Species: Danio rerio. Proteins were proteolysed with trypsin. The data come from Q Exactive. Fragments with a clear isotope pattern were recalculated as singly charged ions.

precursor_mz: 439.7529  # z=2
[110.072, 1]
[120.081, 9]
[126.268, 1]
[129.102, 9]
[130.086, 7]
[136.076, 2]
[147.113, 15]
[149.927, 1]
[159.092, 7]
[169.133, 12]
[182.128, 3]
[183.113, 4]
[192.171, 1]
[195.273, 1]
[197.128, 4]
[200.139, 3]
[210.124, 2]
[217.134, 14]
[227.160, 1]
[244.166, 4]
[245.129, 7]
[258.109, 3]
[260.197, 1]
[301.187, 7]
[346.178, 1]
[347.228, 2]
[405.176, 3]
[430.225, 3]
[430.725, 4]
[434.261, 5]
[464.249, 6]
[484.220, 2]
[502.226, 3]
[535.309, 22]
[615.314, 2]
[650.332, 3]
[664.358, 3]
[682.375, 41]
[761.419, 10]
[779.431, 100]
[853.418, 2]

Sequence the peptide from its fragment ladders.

Taking the precursor at m/z 439.7529 with its charge of 2+, we get a neutral mass of 877.491 Da.

y ions, from the C-terminus, starting at water plus a proton (19.018):
y1 147.113: +128.095 = K
y2 260.197: +113.084 = L/I
y3 347.228: +87.031 = S
y4 434.261: +87.033 = S
y5 535.309: +101.048 = T
y6 682.375: +147.066 = F
y7 779.431: +97.056 = P
Subtracting the last y ion from MH+: 99.07 = V

It matches VPFTSSIK, which is 877.491 Da by calculation. The masses do not tell L from I, so that choice is not read from the ladders.

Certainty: 99%
Fragment annotation: 120.081: immonium F | 129.102: y1-H2O | 130.086: y1-NH3 | 147.113: y1 | 169.133: a2 | 197.128: b2 | 217.134: internal PF-CO | 245.129: internal PF | 260.197: y2 | 346.178: internal PFT | 347.228: y3 | 434.261: y4 | 535.309: y5 | 682.375: y6 | 761.419: y7-H2O | 779.431: y7